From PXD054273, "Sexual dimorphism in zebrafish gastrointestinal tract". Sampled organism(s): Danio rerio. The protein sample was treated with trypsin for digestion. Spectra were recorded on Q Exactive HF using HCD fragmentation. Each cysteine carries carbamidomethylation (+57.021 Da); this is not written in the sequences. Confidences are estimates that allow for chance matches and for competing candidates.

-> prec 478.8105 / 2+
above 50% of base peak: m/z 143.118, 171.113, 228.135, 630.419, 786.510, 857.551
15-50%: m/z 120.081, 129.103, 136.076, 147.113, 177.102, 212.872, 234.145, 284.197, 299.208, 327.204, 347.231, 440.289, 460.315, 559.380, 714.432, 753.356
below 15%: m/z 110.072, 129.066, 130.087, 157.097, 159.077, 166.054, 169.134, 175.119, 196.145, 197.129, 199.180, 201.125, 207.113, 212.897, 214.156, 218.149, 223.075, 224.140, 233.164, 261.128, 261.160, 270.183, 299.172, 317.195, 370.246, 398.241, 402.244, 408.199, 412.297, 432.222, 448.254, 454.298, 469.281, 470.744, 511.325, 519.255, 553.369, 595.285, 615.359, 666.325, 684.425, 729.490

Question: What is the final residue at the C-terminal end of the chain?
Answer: Lysine, written K.

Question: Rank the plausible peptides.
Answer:
1. VAGVAVIISK (confident)

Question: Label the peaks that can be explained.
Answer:
129.066  internal-AG
129.103  y1-H2O
130.087  y1-NH3
143.118  a2
147.113  y1
157.097  internal-GV
171.113  b2
201.125  internal-IS
228.135  b3
234.145  y2
270.183  internal-VAV
284.197  internal-AVI
299.172  internal-AGVA
299.208  a4
327.204  b4
347.231  y3
370.246  a5
398.241  b5
460.315  y4
559.380  y5
630.419  y6
729.490  y7
786.510  y8
857.551  y9
Likely also present: GFSFSDAAR (2+), giving y1 175.119, y3 317.195, y4 432.222, y5 519.255, y6 666.325, y7 753.356